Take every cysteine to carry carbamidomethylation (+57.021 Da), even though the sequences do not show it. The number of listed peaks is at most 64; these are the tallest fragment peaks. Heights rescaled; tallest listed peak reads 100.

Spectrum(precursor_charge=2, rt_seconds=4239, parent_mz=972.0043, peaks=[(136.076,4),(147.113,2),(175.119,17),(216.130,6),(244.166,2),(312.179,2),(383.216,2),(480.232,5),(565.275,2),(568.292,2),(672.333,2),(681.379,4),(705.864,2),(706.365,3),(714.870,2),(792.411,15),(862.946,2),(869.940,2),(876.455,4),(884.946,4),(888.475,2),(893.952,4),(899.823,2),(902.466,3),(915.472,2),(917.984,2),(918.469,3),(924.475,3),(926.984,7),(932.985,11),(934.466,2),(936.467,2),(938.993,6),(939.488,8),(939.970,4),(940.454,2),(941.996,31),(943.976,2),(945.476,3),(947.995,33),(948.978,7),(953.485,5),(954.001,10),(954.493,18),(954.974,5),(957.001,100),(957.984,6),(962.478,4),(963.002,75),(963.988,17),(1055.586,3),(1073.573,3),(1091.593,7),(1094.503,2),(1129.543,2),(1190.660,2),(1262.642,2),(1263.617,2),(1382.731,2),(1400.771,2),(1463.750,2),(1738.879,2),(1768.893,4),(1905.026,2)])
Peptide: ISSVQSIVPALEIANAHR with a calcium ion in place of two protons (+37.947 Da) (unlocalised)
Certainty: tentative, 40%
Interpreted peaks: y1 (175.119); y2 (312.179); y3 (383.216); y4-17 (480.232); y10^2+ (565.275); y5 (568.292); y6 (681.379); y13-18^2+ (705.864); y13-18^2+ 13C (706.365); y13^2+ (714.870); y16-18^2+ (862.946); b17^2+ (884.946); y17^2+ (915.472); prec-18^2+ (963.002); y10 (1129.543); b12 (1262.642); b17 (1768.893)

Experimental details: Taxon: Mus musculus. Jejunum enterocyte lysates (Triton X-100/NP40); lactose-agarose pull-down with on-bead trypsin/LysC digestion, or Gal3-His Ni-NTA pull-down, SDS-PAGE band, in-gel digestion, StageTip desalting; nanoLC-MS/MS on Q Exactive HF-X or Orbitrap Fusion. Sample conditions: strain: C57BL/6; material: jejunum enterocytes. Proteins were subjected to digestion with trypsin. The experiment used HCD for fragmentation.